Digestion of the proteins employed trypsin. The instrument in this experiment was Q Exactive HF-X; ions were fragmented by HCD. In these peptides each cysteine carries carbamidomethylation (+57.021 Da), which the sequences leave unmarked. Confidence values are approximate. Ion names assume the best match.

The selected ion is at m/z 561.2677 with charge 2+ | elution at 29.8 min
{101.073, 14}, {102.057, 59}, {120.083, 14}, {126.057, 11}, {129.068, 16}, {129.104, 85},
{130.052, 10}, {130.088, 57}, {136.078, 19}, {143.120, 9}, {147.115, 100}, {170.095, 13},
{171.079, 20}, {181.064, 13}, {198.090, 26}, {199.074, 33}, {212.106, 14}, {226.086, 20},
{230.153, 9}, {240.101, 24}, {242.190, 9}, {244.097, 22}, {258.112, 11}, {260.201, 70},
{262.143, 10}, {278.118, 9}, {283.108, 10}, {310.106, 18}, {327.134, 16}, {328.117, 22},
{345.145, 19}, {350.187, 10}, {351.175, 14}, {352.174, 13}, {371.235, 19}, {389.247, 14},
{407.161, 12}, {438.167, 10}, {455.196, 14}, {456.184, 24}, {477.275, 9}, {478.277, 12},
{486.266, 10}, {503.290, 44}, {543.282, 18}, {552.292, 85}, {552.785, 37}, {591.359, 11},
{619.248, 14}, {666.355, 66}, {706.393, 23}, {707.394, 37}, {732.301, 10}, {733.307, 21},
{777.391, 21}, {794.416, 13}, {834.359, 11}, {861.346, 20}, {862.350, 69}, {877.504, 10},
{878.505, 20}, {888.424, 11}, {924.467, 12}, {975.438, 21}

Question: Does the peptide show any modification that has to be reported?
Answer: Yes, record cyclisation to pyroglutamate on the N-terminus.

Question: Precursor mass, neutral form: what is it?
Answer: Result 1120.521 Da; calc: (m/z − 1.00728) × 2.

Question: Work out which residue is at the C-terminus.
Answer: It is lysine (K).

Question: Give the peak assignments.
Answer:
  147.115 y1
  260.201 y2
  389.247 y3
  503.290 y4
  666.355 y5
  794.416 y6
  199.074 b2
  328.117 b3
  456.184 b4
  619.248 b5
  129.104 y1-H2O
  130.088 y1-NH3
  242.190 y2-H2O
  371.235 y3-H2O
  486.266 y4-NH3
  777.391 y6-NH3
  181.064 b2-H2O
  310.106 b3-H2O
  438.167 b4-H2O
  171.079 a2
  327.134 internal-SEQ-H2O
  345.145 internal-SEQ
  407.161 internal-YNE
  101.073 immonium Q
  102.057 immonium E
  136.078 immonium Y

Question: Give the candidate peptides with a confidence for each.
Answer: [Gln->pyro-Glu]-QSEQYNELK (confident)